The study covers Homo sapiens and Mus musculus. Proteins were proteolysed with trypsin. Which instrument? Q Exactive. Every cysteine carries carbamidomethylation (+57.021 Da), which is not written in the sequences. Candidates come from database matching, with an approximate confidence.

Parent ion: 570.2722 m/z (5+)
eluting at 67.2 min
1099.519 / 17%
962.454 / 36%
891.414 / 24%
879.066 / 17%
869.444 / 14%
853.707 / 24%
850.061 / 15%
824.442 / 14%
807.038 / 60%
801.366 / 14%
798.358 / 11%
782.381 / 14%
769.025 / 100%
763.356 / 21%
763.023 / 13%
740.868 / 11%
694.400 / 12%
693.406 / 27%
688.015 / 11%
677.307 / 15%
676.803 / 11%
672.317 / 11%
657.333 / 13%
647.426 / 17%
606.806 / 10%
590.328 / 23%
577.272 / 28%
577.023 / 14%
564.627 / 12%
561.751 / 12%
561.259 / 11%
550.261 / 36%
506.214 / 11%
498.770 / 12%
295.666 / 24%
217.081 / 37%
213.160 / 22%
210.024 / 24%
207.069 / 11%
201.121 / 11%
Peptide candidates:
1. IVSENPQREACSYTIHAEGDERGTK (prob. 90%)
Molecular formula: C117H187N37O44S
Precursor mass error: -0.3 ppm
Matched intensity: 56%
Bonds covered: 11 of 24
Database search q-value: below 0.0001
Protein: Malonate--CoA ligase ACSF3, mitochondrial (ACSF3, Q4G176)
Residues: 389-413
Organism: Homo sapiens
Neutral mass: 2846.325 Da
Assigned peaks:
213.160,b2
217.081,internal SE
295.666,y5^2
550.261,y10^2
590.328,y5
606.806,y11^2
657.333,y12^2
677.307,b12-18^2
769.025,y20^3
782.381,y14^2
807.038,y21^3
850.061,y22^3
879.066,y23^3
891.414,y8
962.454,y9
1099.519,y10